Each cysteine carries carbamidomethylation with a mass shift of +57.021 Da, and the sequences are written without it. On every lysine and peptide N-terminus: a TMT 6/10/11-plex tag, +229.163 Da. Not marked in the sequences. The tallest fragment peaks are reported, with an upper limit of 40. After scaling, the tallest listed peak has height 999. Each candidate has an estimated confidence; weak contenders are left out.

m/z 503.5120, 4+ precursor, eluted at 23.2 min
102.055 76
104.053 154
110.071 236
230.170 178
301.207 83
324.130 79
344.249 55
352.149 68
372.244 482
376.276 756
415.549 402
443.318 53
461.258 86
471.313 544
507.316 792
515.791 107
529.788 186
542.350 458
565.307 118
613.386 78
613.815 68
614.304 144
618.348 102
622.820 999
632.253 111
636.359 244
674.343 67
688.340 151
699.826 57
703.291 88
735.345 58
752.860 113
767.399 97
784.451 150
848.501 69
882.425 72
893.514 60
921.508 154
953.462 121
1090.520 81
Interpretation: AAVAAGNHHADMEMK (confidence 0.99)
Molecular formula: C79[13C]8H141N23[15N]2O25S2 | Matched intensity: 92% | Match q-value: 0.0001 | Protein's organism: Felis catus | Neutral mass: 2010.019 Da
Ions assigned:
376.28 y1
507.32 y2
636.36 y3
767.40 y4
882.43 y5
953.46 y6
1090.52 y7
699.83 y10^2
735.35 y11^2
301.21 b1
372.24 b2
471.31 b3
542.35 b4
613.39 b5
784.45 b7
921.51 b8
461.26 b8^2
529.79 b9^2
565.31 b10^2
622.82 b11^2
415.55 b11^3
688.34 b12^2
752.86 b13^2
618.35 y3-18
613.82 b11-18^2
344.25 a2
443.32 a3
893.51 a8
324.13 internal-HAD
102.06 Imm-E
104.05 Imm-M
110.07 Imm-H
230.17 tag ion

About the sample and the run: Organism: Felis catus. Experimental condition: material: kidney medulla. The protease used was trypsin. Spectrometer: Orbitrap Fusion Lumos.